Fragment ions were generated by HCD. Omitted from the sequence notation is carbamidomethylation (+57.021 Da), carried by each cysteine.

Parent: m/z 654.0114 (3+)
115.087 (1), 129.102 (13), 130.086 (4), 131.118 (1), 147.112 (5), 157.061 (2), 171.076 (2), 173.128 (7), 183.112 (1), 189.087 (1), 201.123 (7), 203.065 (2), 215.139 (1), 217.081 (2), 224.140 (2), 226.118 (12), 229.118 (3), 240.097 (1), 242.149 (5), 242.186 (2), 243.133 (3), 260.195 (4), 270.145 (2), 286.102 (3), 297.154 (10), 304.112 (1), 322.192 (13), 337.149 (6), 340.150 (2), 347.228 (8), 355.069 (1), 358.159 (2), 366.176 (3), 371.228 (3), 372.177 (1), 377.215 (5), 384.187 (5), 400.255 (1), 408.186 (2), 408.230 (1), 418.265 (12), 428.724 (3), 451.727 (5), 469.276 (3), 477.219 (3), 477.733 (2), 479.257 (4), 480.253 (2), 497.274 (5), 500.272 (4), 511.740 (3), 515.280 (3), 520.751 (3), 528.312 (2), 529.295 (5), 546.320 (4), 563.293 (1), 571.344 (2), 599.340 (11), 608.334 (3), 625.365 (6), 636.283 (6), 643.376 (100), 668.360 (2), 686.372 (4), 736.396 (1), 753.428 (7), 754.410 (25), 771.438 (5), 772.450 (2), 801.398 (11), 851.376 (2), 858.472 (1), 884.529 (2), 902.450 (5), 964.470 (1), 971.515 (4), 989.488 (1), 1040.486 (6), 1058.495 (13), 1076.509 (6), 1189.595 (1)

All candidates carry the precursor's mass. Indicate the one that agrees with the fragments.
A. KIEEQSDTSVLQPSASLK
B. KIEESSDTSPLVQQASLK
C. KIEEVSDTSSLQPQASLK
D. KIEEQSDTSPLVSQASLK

It's C: KIEEVSDTSSLQPQASLK. Series b and y, matched ions: 7 for A, 8 for B, 18 for C and 8 for D.

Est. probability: 0.99
Peak annotations: 129.102 -> y1-H2O, 130.086 -> y1-NH3, 147.112 -> y1, 171.076 -> internal-TS-H2O, 189.087 -> internal-TS, 201.123 -> y4-NH3 2+, 203.065 -> internal-SD, 215.139 -> internal-IE-CO, 217.081 -> internal-DT, 226.118 -> internal-QP, 229.118 -> internal-EV, 242.149 -> internal-LQ, 242.186 -> b2, 243.133 -> internal-IE, 260.195 -> y2, 286.102 -> internal-SDT-H2O, 297.154 -> internal-PQA, 304.112 -> internal-SDT, 322.192 -> y6 2+, 340.150 -> internal-EEV-H2O, 347.228 -> y3, 358.159 -> internal-EEV, 371.228 -> b3, 372.177 -> internal-IEE, 377.215 -> y7-H2O 2+, 384.187 -> internal-PQAS, 400.255 -> y4-H2O, 418.265 -> y4, 451.727 -> b8 2+, 497.274 -> internal-PQASL, 500.272 -> b4, 528.312 -> y5-H2O, 529.295 -> y5-NH3, 546.320 -> y5, 571.344 -> a5, 599.340 -> b5, 625.365 -> y6-H2O, 643.376 -> y6, 668.360 -> b6-H2O, 686.372 -> b6, 753.428 -> y7-H2O, 754.410 -> y7-NH3, 771.438 -> y7, 801.398 -> b7, 902.450 -> b8, 1058.495 -> b10-H2O, 1076.509 -> b10, 1189.595 -> b11